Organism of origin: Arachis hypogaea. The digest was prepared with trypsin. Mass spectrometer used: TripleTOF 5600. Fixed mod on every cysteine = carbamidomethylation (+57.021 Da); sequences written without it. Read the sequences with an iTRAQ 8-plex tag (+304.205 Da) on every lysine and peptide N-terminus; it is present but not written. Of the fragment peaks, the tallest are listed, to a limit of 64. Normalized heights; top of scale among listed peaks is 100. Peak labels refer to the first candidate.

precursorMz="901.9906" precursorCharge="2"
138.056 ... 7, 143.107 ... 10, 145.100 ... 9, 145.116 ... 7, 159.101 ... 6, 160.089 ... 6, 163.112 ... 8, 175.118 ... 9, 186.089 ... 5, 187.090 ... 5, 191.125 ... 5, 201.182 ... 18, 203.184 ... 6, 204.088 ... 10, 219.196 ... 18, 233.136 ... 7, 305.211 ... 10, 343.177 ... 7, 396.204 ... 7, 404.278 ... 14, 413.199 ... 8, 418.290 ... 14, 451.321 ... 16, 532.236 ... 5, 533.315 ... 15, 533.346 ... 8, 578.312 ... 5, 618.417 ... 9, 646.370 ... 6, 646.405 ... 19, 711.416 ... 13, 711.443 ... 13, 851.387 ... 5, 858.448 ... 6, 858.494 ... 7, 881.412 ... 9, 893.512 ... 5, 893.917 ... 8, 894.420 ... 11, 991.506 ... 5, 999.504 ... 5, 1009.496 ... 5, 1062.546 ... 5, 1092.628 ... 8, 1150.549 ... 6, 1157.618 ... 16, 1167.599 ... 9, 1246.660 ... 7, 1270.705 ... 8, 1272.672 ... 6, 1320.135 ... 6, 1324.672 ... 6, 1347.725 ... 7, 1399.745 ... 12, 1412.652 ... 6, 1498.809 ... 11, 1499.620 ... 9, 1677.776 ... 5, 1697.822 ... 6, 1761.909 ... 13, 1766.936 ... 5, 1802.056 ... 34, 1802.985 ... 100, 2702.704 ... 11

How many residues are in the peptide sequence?
10 residues long.

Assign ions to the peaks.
{"y(1) +K": 451.321, "y(3) +PY": 711.443, "y(7)": 1157.618, "y(8) +L": 1270.705, "y(9) +E": 1399.745, "b(1) +V": 404.278, "b(2) +E": 533.315, "b(3) +L": 646.405, "b(5) +PD": 858.494, "b(7) +AY": 1092.628, "a(3)": 618.417, "precursor-NH3(2+)": 893.512, "intact tag": 305.211}

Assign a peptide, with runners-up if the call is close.
VELPDAYPYK
Conf.: 99%

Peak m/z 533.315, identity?
m/z 533.315 is assigned as b(2), that is, the first 2 residues (VE), charge 1+.